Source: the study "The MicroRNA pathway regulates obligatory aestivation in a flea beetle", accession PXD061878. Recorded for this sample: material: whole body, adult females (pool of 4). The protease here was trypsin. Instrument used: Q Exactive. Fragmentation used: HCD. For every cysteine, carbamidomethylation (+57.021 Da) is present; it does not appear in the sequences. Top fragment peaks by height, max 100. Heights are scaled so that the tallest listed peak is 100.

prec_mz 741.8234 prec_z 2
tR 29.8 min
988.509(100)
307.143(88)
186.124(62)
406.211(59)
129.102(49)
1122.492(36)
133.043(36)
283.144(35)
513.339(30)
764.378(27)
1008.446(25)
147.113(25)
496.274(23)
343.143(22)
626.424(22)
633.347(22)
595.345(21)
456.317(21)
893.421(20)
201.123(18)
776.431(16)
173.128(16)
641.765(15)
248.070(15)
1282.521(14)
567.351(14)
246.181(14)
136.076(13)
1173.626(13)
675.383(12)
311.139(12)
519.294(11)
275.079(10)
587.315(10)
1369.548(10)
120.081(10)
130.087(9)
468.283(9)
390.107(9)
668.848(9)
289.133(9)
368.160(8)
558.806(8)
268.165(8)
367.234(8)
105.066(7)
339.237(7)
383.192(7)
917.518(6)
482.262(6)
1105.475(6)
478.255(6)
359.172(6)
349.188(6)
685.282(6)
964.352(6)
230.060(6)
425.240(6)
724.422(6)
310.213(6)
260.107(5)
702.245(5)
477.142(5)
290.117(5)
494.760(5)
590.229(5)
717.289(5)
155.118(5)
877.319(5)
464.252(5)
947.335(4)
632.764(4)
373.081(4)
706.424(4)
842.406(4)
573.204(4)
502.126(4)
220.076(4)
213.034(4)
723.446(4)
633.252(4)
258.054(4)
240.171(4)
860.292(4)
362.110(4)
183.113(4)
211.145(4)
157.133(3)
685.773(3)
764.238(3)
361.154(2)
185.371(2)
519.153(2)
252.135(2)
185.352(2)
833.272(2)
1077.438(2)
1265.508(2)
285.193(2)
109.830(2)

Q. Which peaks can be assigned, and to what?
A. 307.143 y(2), 406.211 y(3), 129.102 y(1)-H2O, 1122.492 y(9), 133.043 imm. C(cam), 764.378 y(6), 1008.446 y(8), 147.113 y(1), 343.143 b(3)-H2O, 893.421 y(7), 201.123 b(2), 173.128 a(2), 641.765 y(10)(2+), 1282.521 y(10), 519.294 y(4), 1369.548 y(11), 130.087 y(1)-NH3, 390.107 internal CND, 289.133 y(2)-H2O, 1105.475 y(9)-NH3, 359.172 internal MNI, 685.282 y(11)(2+), 964.352 b(8), 702.245 b(6)-NH3, 477.142 internal SCND, 290.117 y(2)-NH3, 590.229 b(5), 632.764 y(10)-H2O(2+), 633.252 y(10)-NH3(2+), 362.110 internal SCN, 183.113 b(2)-H2O, 361.154 b(3), 519.153 internal CNDE, 1077.438 b(9)

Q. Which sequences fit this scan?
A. LSCNDEMNIVCK
Confidence: secure
Looks chimeric with: FYGKPDTPFGQVK/2 at m/z 742.38, with 246.181 y(2), 311.139 b(2), 368.160 b(3), 675.383 y(6), 776.431 y(7), 988.509 y(9), 1173.626 y(11)